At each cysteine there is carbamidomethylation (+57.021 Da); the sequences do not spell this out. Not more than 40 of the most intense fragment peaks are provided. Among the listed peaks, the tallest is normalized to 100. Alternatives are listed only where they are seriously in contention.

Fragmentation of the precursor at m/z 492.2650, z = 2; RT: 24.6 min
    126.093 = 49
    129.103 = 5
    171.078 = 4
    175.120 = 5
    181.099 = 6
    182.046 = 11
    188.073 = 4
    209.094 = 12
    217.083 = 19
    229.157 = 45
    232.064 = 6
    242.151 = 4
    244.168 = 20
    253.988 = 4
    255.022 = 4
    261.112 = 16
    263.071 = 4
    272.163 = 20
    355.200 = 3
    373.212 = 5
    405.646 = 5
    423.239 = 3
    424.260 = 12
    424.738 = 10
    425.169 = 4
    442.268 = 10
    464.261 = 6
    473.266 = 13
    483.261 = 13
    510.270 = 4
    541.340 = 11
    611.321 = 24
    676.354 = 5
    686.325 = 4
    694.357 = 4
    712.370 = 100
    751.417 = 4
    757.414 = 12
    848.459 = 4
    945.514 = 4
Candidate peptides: {"[+42.0106]-TKTTSTFR": "99%"}
Mods: acetylation on the N-terminus
Chemical formula: C42H70N12O15
Precursor mass error: +7.2 ppm
Explained intensity: 40%
Organism: Homo sapiens
Precursor neutral mass: 982.515 Da
Marked peaks: y1 = 175.120, a2 = 244.168, b2 = 272.163, b3-H2O = 355.200, b3 = 373.212, y3 = 423.239, prec-H2O(2+) = 483.261, y4 = 510.270, y5 = 611.321, y6-H2O = 694.357, y6 = 712.370

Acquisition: Sample species: Homo sapiens. Protein cleavage by trypsin. MS2 fragmentation method: HCD.